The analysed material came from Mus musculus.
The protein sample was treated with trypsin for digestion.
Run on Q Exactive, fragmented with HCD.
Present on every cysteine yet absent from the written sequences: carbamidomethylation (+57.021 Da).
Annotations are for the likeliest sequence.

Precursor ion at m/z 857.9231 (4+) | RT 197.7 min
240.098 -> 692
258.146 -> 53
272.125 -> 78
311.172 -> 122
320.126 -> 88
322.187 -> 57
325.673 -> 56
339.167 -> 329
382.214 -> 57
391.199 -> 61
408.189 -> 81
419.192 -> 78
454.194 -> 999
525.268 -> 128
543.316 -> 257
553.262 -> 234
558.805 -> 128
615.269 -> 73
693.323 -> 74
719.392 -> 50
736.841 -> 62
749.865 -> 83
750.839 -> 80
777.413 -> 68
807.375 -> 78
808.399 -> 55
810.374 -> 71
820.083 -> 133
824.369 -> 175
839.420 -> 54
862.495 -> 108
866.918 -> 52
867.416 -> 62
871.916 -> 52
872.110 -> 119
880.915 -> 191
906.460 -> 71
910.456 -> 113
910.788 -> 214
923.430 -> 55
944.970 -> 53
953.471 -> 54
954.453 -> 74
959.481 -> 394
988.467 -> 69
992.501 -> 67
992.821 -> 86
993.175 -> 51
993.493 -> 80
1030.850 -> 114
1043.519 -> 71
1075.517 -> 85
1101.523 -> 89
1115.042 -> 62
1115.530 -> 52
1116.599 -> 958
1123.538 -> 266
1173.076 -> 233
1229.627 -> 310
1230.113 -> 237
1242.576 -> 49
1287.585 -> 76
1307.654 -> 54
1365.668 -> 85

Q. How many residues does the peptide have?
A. Peptide length = 31 residues.

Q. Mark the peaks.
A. y5 at 543.316 | y7 +SF at 777.413 | y8 +E at 906.460 | y10 +PL at 1116.599 | y10^2 at 558.805 | y13^2 +AHL at 719.392 | y19^2 at 1043.519 | y20^2 +C at 1123.538 | y21^2 +V at 1173.076 | y22^2 +L at 1229.627 | y22^3 at 820.083 | y24^2 +GV at 1307.654 | y24^3 at 872.110 | y25^3 +D at 910.456 | y26^3 +F at 959.481 | y27^3 +V at 992.501 | y28^3 +D at 1030.850 | b2 +[Gln->pyro-Glu]-QQ at 240.098 | b3 +V at 339.167 | b4 +D at 454.194 | b5 +V at 553.262 | y2-H2O at 258.146 | y20-NH3^2 at 1115.042 | a3 at 311.172 | a5 at 525.268 | int(DGV) at 272.125 | int(FDG) at 320.126 | int(AHL) at 322.187 | int(VFDG) at 419.192 | y25^3+i at 910.788

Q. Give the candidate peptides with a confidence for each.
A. [Gln->pyro-Glu]-QQVDVFDGVLVCTGHHTDAHLPLESFPGIEK [firm]

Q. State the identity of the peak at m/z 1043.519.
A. m/z 1043.519 is assigned as y19^2, that is, the last 19 residues (TGHHTDAHLPLESFPGIEK), charge 2+.